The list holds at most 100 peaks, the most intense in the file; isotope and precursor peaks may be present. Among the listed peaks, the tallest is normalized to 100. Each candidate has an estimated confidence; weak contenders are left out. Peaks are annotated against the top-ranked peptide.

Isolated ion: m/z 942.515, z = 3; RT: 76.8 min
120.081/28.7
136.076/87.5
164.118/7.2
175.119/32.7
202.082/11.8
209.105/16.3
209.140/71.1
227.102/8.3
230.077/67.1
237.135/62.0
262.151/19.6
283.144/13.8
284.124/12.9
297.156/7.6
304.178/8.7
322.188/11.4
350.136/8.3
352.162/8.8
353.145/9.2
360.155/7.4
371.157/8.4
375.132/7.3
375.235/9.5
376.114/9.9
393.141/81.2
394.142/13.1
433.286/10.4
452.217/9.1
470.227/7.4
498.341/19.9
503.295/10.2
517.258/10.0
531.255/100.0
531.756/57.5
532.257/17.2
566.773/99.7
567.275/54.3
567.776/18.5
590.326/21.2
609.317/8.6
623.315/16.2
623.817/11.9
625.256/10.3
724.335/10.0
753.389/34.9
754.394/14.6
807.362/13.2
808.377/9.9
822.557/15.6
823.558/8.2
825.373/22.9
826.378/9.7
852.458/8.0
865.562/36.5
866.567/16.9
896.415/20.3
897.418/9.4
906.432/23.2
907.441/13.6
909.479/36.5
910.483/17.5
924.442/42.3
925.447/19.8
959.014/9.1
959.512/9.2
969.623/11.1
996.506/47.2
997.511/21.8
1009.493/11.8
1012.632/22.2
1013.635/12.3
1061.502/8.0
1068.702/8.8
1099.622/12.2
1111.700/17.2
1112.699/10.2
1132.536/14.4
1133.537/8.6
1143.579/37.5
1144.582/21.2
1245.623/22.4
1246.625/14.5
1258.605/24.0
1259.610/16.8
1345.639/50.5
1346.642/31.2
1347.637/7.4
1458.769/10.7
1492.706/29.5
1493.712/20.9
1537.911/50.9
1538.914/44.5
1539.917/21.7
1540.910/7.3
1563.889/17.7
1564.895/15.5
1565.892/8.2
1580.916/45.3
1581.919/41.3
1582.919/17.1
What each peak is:
immonium F	120.08
y1	175.12
int. HA	209.11
a2	209.14
int. PE	227.10
b2	237.14
int. PEG	284.12
int. HAI	322.19
b3	352.16
int. PEGS	371.16
y7++	433.29
int. PEGSV	470.23
y4	498.34
b10++	531.26
b10++ M+1	531.76
b10++ M+2	532.26
b11++	566.77
b11++ M+1	567.28
b11++ M+2	567.78
b12++	623.32
b12++ M+1	623.82
b6	625.26
b8-H2O	807.36
b8	825.37
b8 M+1	826.38
y7	865.56
y7 M+1	866.57
b9-H2O	906.43
b9-H2O M+1	907.44
b9	924.44
b9 M+1	925.45
y8	1012.63
y8 M+1	1013.64
b10	1061.50
y9	1111.70
y9 M+1	1112.70
b11	1132.54
b11 M+1	1133.54
b12	1245.62
b12 M+1	1246.63
y14-NH3	1563.89
y14-NH3 M+1	1564.90
y14-NH3 M+2	1565.89
y14	1580.92
y14 M+1	1581.92
y14 M+2	1582.92
What it could be:
1. HVDASDVTVHAIPEGSVVFPK[+43.0058]VPLIR	fairly high
Mods: carbamylation on K21; Formula: C128H205N35O37; Theoretical neutral mass: 2824.5236 Da; Backbone bonds with an ion: 13 of 25; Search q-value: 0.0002; Taxon: Salpingoeca rosetta; Neutral mass: 2824.523 Da; Order taken from the database: H1-V2, A4-D6, V7-T8, P13-V17, P20-V22, P23-I25

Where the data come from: Protease used: trypsin.